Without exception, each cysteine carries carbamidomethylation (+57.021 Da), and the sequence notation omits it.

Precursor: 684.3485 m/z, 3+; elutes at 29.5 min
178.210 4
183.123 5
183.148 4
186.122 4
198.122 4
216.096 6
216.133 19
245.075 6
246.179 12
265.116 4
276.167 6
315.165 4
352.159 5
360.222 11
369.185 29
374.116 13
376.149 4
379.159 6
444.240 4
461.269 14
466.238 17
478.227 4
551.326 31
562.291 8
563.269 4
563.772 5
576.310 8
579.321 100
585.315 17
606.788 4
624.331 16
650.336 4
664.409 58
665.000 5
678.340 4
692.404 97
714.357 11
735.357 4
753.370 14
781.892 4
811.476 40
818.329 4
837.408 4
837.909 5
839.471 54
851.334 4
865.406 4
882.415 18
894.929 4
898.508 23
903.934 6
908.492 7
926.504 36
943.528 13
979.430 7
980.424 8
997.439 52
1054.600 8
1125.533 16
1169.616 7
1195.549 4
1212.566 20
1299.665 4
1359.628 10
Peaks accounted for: 183.123 [b(1)], 198.122 [internal-SK-H2O], 216.096 [internal-TN], 216.133 [internal-SK], 245.075 [internal-DE], 246.179 [y(2)], 265.116 [internal-YT], 315.165 [internal-TNV], 352.159 [b(3)-NH3], 360.222 [y(3)], 369.185 [b(3)], 374.116 [internal-DEE], 379.159 [internal-YTN], 444.240 [y(4)-NH3], 461.269 [y(4)], 466.238 [b(4)], 478.227 [internal-FSKD], 551.326 [a(5)], 562.291 [b(5)-NH3], 563.269 [y(9) 2+], 563.772 [y(9) 2+ M+1], 576.310 [b(10)-H2O 2+], 579.321 [b(5)], 585.315 [b(10) 2+], 606.788 [y(10) 2+], 624.331 [y(5)], 664.409 [a(6)], 678.340 [precursor-H2O 3+], 692.404 [b(6)], 714.357 [b(12) 2+], 735.357 [y(6)-H2O], 753.370 [y(6)], 811.476 [a(7)], 837.408 [b(14)-H2O 2+], 837.909 [b(14)-H2O 2+ M+1], 839.471 [b(7)], 882.415 [y(7)], 898.508 [a(8)], 908.492 [b(8)-H2O], 926.504 [b(8)], 979.430 [y(8)-H2O], 997.439 [y(8)], 1054.600 [b(9)], 1125.533 [y(9)], 1169.616 [b(10)], 1195.549 [y(10)-NH3], 1212.566 [y(10)], 1359.628 [y(11)]
Top hit: (+26.02)-RGEPIIFSKDEEYTNVK
Confidence in the match: 0.90
Modifications: an acetaldehyde adduct on the N-terminus
Matched intensity: 91%
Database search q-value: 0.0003
Neutral mass: 2050.024 Da
Order not shown by the fragments: G2-E3, V16-K17

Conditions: This one is from Flavobacterium johnsoniae UW101. The sample: strain: UW101; material: soluble fraction; extract: SDS-PAGE gel bands, trypsin digest. Digestion was done with trypsin. MS used: Orbitrap Fusion Lumos.